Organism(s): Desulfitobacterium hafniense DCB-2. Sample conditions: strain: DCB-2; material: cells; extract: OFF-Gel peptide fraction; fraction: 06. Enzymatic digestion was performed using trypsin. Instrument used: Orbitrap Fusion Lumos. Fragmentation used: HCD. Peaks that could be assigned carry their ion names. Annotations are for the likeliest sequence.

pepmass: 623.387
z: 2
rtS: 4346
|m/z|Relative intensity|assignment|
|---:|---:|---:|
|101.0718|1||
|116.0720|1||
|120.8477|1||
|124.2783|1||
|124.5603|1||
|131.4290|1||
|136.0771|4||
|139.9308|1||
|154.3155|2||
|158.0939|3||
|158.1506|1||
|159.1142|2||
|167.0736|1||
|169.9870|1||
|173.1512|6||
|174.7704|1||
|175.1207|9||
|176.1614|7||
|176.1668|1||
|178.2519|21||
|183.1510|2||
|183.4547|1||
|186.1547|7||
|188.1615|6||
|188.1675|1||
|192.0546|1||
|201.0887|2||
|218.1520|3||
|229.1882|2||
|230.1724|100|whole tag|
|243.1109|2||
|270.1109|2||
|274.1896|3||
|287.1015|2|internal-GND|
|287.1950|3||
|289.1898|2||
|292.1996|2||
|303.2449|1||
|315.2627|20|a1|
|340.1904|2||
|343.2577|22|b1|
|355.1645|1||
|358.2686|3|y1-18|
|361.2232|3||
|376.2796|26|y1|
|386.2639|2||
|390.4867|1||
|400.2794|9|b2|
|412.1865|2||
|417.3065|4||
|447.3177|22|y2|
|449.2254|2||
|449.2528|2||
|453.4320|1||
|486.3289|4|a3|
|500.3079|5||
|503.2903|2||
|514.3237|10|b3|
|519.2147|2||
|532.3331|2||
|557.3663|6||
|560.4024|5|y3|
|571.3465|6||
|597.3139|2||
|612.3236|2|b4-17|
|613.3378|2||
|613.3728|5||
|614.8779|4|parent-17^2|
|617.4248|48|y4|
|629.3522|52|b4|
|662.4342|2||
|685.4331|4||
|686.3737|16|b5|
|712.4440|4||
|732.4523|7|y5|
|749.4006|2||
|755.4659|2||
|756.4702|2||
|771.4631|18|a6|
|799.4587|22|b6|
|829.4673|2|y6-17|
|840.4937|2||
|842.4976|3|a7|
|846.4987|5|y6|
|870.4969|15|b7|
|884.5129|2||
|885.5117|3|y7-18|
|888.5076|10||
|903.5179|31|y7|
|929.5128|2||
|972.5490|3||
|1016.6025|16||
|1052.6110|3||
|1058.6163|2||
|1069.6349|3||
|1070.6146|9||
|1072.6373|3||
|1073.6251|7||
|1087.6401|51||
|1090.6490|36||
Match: [TMT6plex]-LGNDGLAK[TMT6plex] (0.99)
Calculated mass: 1244.7494 Da | Share of listed intensity explained: 58% | Cleavages seen: 7 of 7 | Order not fixed by the main ion series: none
Further peaks fit a co-eluting peptide: [TMT6plex]-GVNALAESVR/2 at m/z 622.87, with 175.1207 (y1), 274.1896 (y2), 361.2232 (y3), 386.2639 (b2), 500.3079 (b3), 571.3465 (b4), 755.4659 (b6), 884.5129 (b7), 1070.6146 (b9)